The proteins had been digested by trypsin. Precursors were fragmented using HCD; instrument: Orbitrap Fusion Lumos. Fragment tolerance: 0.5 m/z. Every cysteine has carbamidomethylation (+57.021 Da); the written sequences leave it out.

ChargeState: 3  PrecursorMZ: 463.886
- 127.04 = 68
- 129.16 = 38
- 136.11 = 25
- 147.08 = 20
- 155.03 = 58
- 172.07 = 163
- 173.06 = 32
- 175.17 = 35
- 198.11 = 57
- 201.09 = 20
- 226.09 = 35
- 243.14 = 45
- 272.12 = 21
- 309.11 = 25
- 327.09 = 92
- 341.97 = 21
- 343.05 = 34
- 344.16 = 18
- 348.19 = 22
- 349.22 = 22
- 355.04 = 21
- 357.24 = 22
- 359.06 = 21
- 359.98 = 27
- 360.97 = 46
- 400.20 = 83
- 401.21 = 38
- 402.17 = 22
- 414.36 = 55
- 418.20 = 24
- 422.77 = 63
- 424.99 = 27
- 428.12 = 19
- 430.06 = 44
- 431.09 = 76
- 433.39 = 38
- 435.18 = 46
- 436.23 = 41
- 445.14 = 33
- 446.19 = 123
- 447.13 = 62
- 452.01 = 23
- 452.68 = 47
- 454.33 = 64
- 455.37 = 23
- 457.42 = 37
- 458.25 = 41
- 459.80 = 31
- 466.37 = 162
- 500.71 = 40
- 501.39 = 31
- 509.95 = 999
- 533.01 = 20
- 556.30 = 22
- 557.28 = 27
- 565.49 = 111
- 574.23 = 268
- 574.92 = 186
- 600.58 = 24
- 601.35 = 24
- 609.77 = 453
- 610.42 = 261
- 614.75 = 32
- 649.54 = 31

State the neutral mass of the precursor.
M = (m/z − 1.00728) × 3 = 1388.636 Da.

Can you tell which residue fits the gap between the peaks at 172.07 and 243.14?
The step is 71.07; alanine (A) has residue mass 71.04 and matches it.

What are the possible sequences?
1. GNAESSSSNRQPR: 0.99

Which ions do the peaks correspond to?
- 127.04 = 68 unknown
- 129.16 = 38 unknown
- 136.11 = 25 unknown
- 147.08 = 20 unknown
- 155.03 = 58 unknown
- 172.07 = 163 b2
- 173.06 = 32 unknown
- 175.17 = 35 y1
- 198.11 = 57 unknown
- 201.09 = 20 unknown
- 226.09 = 35 unknown
- 243.14 = 45 b3
- 272.12 = 21 y2
- 309.11 = 25 unknown
- 327.09 = 92 unknown
- 341.97 = 21 unknown
- 343.05 = 34 unknown
- 344.16 = 18 unknown
- 348.19 = 22 unknown
- 349.22 = 22 unknown
- 355.04 = 21 unknown
- 357.24 = 22 unknown
- 359.06 = 21 unknown
- 359.98 = 27 unknown
- 360.97 = 46 unknown
- 400.20 = 83 y3
- 401.21 = 38 unknown
- 402.17 = 22 unknown
- 414.36 = 55 unknown
- 418.20 = 24 unknown
- 422.77 = 63 unknown
- 424.99 = 27 unknown
- 428.12 = 19 unknown
- 430.06 = 44 unknown
- 431.09 = 76 unknown
- 433.39 = 38 unknown
- 435.18 = 46 unknown
- 436.23 = 41 unknown
- 445.14 = 33 unknown
- 446.19 = 123 unknown
- 447.13 = 62 unknown
- 452.01 = 23 unknown
- 452.68 = 47 unknown
- 454.33 = 64 unknown
- 455.37 = 23 unknown
- 457.42 = 37 unknown
- 458.25 = 41 unknown
- 459.80 = 31 unknown
- 466.37 = 162 y8++
- 500.71 = 40 unknown
- 501.39 = 31 unknown
- 509.95 = 999 y9++
- 533.01 = 20 unknown
- 556.30 = 22 y4
- 557.28 = 27 unknown
- 565.49 = 111 y10-H2O++
- 574.23 = 268 y10++
- 574.92 = 186 unknown
- 600.58 = 24 unknown
- 601.35 = 24 unknown
- 609.77 = 453 y11++
- 610.42 = 261 unknown
- 614.75 = 32 unknown
- 649.54 = 31 unknown

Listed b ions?
b2 and b3.

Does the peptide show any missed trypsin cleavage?
The chain stayed uncut after R10, which makes 1.

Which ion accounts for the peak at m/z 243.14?
The annotation at m/z 243.14 is b3, which stands for the first 3 residues (GNA), charge 1+.